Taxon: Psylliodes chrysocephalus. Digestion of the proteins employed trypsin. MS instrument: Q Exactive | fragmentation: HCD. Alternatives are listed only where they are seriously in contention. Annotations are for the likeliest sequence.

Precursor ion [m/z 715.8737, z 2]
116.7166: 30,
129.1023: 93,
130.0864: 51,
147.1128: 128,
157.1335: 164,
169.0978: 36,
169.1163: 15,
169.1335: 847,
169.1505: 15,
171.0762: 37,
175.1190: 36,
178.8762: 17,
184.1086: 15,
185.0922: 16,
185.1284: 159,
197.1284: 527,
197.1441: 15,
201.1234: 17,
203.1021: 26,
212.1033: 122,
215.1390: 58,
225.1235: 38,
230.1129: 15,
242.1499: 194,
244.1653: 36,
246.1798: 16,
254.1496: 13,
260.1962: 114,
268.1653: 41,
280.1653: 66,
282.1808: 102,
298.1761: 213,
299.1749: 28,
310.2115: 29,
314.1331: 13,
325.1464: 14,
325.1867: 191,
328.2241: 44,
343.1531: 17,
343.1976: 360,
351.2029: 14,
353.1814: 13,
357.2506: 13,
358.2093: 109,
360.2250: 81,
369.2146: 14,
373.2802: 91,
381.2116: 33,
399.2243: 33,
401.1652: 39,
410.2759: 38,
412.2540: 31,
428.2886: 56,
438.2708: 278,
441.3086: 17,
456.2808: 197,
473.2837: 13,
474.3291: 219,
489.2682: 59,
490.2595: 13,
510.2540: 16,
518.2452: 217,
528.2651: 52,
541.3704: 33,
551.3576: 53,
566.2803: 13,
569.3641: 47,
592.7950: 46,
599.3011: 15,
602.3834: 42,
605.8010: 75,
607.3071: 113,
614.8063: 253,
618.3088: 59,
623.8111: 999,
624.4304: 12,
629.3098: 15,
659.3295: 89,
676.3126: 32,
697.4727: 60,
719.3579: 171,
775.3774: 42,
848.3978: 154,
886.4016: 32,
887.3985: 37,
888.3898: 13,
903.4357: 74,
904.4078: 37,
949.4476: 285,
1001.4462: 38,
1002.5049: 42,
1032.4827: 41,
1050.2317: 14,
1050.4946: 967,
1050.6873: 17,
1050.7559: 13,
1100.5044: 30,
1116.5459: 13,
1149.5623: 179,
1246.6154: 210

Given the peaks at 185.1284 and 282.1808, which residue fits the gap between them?
Here the gap is 97.0524, a match for proline (P) with its residue mass of 97.0528.

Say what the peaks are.
y1 +K	147.1128
y2 +V	246.1798
y3 +N	360.2250
y4 +E	489.2682
y5 +E	618.3088
y6 +T	719.3579
y7 +E	848.3978
y8 +T	949.4476
y9 +T	1050.4946
y10 +V	1149.5623
y11 +P	1246.6154
y11++	623.8111
y12++ +A	659.3295
b2 +IA	185.1284
b3 +P	282.1808
y1-H2O	129.1023
y1-NH3	130.0864
y3-NH3	343.1976
y9-H2O	1032.4827
y10-H2O++	566.2803
y11-H2O++	614.8063
a2	157.1335
int. AP	169.0978
int. PV-CO	169.1335
int. TT-H2O	185.0922
int. PV	197.1284
int. VT	201.1234
int. TT	203.1021
int. APV	268.1653
int. PVT-H2O	280.1653
int. PVT	298.1761
int. APVT	369.2146
int. PVTT	399.2243
int. PVTTE	528.2651
int. PVTTET	629.3098

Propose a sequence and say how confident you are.
  IAPVTTETEENVK - near certain